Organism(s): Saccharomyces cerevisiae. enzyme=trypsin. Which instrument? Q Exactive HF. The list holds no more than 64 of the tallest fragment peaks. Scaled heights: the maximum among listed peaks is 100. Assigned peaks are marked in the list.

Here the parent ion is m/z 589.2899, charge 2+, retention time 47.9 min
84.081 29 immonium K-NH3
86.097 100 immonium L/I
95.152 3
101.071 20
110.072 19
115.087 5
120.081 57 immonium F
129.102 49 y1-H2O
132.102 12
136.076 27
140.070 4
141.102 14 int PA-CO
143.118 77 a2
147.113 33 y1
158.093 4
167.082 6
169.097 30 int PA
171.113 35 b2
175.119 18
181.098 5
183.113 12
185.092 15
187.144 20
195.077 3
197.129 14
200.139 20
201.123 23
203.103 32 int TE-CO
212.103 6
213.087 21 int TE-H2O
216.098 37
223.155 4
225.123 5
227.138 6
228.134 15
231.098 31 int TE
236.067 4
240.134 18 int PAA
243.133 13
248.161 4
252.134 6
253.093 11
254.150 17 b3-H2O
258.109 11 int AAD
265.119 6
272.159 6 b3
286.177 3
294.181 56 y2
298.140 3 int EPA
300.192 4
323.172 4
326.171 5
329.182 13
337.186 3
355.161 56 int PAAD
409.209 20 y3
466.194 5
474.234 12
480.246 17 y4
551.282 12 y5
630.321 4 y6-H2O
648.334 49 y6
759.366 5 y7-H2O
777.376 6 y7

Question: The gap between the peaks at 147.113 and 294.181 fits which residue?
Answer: Gap: 147.068 | Match: phenylalanine (F) | Residue mass: 147.068

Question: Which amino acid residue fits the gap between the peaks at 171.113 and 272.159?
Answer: Observed 101.046, residue mass 101.048, matched to threonine (T).

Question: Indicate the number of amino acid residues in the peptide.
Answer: 11 residues in total.

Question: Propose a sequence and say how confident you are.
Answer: GLTEEPAADFK
Reliability: 0.99
Close rivals: none

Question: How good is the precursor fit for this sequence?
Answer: The m/z calculates to 589.2904, so the error is -0.9 ppm.

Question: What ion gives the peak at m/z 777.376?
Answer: m/z 777.376 is identified as y7, representing the last 7 residues (EPAADFK), charge 1+.

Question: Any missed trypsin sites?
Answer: Zero.

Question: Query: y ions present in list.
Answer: y1, y2, y3, y4, y5, y6 and y7.